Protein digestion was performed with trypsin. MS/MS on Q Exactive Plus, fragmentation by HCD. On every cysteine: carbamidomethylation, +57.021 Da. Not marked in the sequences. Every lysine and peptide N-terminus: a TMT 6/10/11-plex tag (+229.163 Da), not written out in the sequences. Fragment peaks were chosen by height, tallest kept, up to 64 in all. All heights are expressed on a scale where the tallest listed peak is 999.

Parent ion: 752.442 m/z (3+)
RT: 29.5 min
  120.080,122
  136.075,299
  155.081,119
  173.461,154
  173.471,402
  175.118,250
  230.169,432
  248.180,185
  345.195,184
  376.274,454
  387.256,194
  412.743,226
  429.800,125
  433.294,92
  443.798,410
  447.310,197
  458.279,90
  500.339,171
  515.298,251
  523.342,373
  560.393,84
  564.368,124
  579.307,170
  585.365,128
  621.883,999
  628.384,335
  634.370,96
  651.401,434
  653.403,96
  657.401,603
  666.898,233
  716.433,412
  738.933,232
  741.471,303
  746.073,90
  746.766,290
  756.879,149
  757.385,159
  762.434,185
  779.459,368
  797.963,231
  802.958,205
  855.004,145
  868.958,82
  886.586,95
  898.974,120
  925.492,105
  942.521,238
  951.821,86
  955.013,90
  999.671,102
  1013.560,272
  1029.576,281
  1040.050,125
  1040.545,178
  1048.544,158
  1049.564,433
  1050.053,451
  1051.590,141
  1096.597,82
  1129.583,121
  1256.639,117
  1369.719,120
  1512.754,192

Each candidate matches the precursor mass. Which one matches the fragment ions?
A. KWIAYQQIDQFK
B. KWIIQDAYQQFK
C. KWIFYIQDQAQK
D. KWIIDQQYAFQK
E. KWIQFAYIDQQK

B, which is KWIIQDAYQQFK. Matching the b and y ions to the spectrum gives 8 for A, 18 for B, 5 for C, 12 for D and 5 for E.

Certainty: 0.99
Peak labels: 120.080 -> immonium F; 136.075 -> immonium Y; 230.169 -> tag ion; 376.274 -> y1; 387.256 -> b2^2+; 443.798 -> b3^2+; 500.339 -> b4^2+; 523.342 -> y2; 564.368 -> b5^2+; 621.883 -> b6^2+; 634.370 -> y3-NH3; 651.401 -> y3; 657.401 -> b7^2+; 738.933 -> b8^2+; 746.766 -> prec-NH3^3+; 762.434 -> y4-NH3; 779.459 -> y4; 802.958 -> b9^2+; 886.586 -> b3; 925.492 -> y5-NH3; 942.521 -> y5; 999.671 -> b4; 1013.560 -> y6; 1256.639 -> y8; 1369.719 -> y9